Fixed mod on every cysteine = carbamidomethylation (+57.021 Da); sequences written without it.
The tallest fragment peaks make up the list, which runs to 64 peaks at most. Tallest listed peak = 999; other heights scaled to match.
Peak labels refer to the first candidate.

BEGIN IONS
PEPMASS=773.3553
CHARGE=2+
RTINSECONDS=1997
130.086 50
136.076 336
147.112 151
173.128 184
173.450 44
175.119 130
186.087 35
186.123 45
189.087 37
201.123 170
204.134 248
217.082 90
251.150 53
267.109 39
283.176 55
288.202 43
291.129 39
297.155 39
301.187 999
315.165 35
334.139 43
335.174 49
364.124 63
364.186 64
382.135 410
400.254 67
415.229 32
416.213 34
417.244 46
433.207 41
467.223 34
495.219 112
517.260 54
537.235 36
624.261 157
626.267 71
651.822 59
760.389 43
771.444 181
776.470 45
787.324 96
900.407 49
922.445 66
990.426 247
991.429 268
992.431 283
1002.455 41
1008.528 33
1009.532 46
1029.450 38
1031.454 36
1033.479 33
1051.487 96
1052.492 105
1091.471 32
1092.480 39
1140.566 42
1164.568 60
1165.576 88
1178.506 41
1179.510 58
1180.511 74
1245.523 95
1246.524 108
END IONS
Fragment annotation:
147.112  y1 +K
204.134  y2 +G
301.187  y3 +P
416.213  y4 +D
517.260  y5 +T
922.445  y8 +YLE
1051.487  y9 +E
1164.568  y10 +L
382.135  b3 +DEH
495.219  b4 +L
624.261  b5 +E
787.324  b6 +Y
900.407  b7 +L
1029.450  b8 +E
1245.523  b10 +TD
130.086  y1-NH3
186.123  y2-H2O
283.176  y3-H2O
1033.479  y9-H2O
364.124  b3-H2O
217.082  a2
467.223  a4
251.150  int. HL
267.109  int. EH
136.076  Y immonium
1052.492  y9 isotope
1246.524  b10 isotope
Candidate peptides:
1) DEHLEYLETDPGK | 99%
Formula: C67H100N16O26
Theoretical neutral mass: 1544.6995 Da
Precursor mass error: -2.2 ppm
Cleavages seen: 10 of 12
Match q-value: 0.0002
Residues whose order the peaks leave open: D1-H3

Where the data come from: The proteins underwent trypsin digestion. Instrument: Orbitrap Fusion (fragmentation by HCD).